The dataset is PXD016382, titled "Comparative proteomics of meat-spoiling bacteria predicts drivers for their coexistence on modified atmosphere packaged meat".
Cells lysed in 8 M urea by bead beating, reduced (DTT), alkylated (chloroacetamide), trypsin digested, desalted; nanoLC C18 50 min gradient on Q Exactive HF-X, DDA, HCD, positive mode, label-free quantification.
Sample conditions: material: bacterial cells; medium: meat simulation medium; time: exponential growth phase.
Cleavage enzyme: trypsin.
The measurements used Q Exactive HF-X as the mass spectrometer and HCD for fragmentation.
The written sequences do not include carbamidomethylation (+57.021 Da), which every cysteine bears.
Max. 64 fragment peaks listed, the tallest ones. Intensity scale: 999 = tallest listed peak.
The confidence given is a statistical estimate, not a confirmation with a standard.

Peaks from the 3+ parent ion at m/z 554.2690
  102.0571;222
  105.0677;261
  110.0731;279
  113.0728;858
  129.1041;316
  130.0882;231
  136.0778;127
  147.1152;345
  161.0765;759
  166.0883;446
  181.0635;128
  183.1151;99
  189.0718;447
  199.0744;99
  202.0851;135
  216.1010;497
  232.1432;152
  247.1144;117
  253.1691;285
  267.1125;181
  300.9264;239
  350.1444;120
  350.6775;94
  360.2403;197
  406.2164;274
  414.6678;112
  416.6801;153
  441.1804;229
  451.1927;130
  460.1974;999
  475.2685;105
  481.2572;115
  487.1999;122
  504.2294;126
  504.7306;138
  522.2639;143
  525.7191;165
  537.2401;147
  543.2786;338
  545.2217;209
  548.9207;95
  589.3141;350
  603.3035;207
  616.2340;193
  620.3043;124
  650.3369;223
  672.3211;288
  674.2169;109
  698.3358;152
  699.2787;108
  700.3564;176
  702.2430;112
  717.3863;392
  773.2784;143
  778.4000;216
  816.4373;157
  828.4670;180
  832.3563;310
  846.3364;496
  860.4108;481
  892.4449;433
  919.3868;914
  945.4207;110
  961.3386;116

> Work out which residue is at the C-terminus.
It is lysine (K).

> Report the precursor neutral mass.
Taking the proton mass 1.00728 off the m/z and then multiplying by 3 gives 1659.785 Da.

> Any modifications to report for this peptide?
No, there is none to report.

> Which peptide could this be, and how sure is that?
- HEGYETEVQNNGRK, 0.99

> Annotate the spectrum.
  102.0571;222 E immonium
  105.0677;261 n/a
  110.0731;279 H immonium
  113.0728;858 n/a
  129.1041;316 y1-H2O
  130.0882;231 y1-NH3
  136.0778;127 Y immonium
  147.1152;345 y1
  161.0765;759 n/a
  166.0883;446 n/a
  181.0635;128 n/a
  183.1151;99 n/a
  189.0718;447 n/a
  199.0744;99 n/a
  202.0851;135 n/a
  216.1010;497 n/a
  232.1432;152 n/a
  247.1144;117 n/a
  253.1691;285 n/a
  267.1125;181 b2
  300.9264;239 n/a
  350.1444;120 b6-H2O²⁺
  350.6775;94 n/a
  360.2403;197 y3
  406.2164;274 n/a
  414.6678;112 b7-H2O²⁺
  416.6801;153 n/a
  441.1804;229 n/a
  451.1927;130 n/a
  460.1974;999 n/a
  475.2685;105 n/a
  481.2572;115 n/a
  487.1999;122 b4
  504.2294;126 n/a
  504.7306;138 n/a
  522.2639;143 n/a
  525.7191;165 n/a
  537.2401;147 b9²⁺
  543.2786;338 n/a
  545.2217;209 n/a
  548.9207;95 n/a
  589.3141;350 n/a
  603.3035;207 n/a
  616.2340;193 n/a
  620.3043;124 n/a
  650.3369;223 n/a
  672.3211;288 n/a
  674.2169;109 n/a
  698.3358;152 n/a
  699.2787;108 b6-H2O
  700.3564;176 n/a
  702.2430;112 n/a
  717.3863;392 n/a
  773.2784;143 n/a
  778.4000;216 n/a
  816.4373;157 n/a
  828.4670;180 n/a
  832.3563;310 n/a
  846.3364;496 b7
  860.4108;481 n/a
  892.4449;433 n/a
  919.3868;914 n/a
  945.4207;110 n/a
  961.3386;116 n/a
Likely interfering peptide: GMSCEHCVK/2 at m/z 554.23, with b2 189.07, y3 406.22, y4 543.28, y5 672.32, b6 702.24, y6 832.36, y7 919.39